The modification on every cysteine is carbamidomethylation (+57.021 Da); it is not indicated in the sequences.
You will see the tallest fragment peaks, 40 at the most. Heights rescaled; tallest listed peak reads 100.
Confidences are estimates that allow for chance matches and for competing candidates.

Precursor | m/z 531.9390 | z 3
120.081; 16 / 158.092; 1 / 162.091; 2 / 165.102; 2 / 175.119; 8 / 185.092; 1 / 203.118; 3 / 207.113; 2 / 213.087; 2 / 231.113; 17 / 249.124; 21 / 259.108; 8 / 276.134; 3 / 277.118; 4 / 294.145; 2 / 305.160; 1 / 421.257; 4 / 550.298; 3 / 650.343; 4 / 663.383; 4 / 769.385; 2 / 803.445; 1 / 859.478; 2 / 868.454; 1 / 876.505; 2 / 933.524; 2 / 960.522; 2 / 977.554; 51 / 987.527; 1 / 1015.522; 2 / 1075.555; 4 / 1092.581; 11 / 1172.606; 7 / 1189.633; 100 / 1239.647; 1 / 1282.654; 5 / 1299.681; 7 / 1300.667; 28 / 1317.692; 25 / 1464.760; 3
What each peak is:
120.081 immonium F
158.092 y1-NH3
175.119 y1
185.092 int. PD-CO
213.087 int. PD
249.124 a2
259.108 b2-H2O
276.134 int. FQ
277.118 b2
305.160 y2-NH3
421.257 y3
550.298 y4
650.343 y11-H2O++
663.383 y5
859.478 y7-NH3
876.505 y7
960.522 y8-NH3
977.554 y8
1075.555 y9-NH3
1092.581 y9
1172.606 y10-NH3
1189.633 y10
1299.681 y11-H2O
1300.667 y11-NH3
1317.692 y11
1464.760 y12
Top hit: (ac)-SFQPDTGRIEVFR
Reliability: high
Mods: acetylation on the N-terminus; Error: +0.3 ppm; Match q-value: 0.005; From protein: Pyruvate carboxylase, mitochondrial (PC, P11498); Residues: 386-398; Taxon: Homo sapiens

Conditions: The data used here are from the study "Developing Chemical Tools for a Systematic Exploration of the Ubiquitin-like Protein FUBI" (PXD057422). This sample is of Homo sapiens origin. Experimental condition: strain: HEK293T; material: cell lysate pulldown; extract: neutravidin affinity pulldown. Peptides were generated by digestion with trypsin. Instrument for these spectra: Orbitrap Exploris 480. Peaks come from MaxQuant's processed lists, in which most multiply charged fragments are given as 1+.